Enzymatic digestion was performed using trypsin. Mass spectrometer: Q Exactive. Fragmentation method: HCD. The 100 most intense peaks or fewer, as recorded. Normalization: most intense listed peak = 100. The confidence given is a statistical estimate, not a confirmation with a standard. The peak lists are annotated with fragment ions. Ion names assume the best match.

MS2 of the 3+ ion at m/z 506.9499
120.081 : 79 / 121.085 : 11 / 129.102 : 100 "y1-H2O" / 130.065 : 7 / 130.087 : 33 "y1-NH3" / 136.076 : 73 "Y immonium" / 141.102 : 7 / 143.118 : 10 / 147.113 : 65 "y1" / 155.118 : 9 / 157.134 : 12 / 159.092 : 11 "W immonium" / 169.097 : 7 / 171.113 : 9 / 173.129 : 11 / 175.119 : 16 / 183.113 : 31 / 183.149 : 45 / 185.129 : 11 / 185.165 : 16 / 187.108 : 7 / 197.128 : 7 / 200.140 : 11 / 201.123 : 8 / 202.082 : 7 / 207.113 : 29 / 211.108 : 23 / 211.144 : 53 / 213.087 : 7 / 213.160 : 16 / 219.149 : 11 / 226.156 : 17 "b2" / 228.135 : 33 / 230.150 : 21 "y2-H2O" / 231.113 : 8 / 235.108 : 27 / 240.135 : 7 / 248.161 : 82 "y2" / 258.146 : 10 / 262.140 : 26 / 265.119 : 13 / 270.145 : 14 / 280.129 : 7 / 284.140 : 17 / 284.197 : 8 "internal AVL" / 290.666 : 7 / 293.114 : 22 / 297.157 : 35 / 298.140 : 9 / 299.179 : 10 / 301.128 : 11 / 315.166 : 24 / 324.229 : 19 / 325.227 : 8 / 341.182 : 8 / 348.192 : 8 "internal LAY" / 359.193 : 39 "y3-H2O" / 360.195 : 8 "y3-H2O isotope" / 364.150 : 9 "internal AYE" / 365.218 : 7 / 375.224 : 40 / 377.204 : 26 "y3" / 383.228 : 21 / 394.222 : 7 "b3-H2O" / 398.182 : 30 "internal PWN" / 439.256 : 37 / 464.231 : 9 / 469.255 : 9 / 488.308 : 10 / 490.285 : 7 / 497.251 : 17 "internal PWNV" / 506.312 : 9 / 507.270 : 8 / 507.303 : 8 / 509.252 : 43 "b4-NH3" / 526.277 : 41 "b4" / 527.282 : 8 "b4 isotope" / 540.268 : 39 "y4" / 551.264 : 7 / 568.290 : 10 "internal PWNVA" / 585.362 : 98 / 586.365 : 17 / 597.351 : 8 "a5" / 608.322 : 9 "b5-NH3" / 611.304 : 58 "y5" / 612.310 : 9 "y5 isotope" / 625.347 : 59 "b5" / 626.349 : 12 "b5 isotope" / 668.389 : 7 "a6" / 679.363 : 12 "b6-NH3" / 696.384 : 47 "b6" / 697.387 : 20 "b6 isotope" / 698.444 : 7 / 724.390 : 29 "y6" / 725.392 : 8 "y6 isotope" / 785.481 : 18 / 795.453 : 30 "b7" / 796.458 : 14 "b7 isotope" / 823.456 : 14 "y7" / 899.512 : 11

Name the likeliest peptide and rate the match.
KPWNVAVLAYETK
Probability: 99%
Not ruled out: n/a

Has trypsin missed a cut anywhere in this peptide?
Zero.

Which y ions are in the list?
y1, y2, y3, y4, y5, y6 and y7.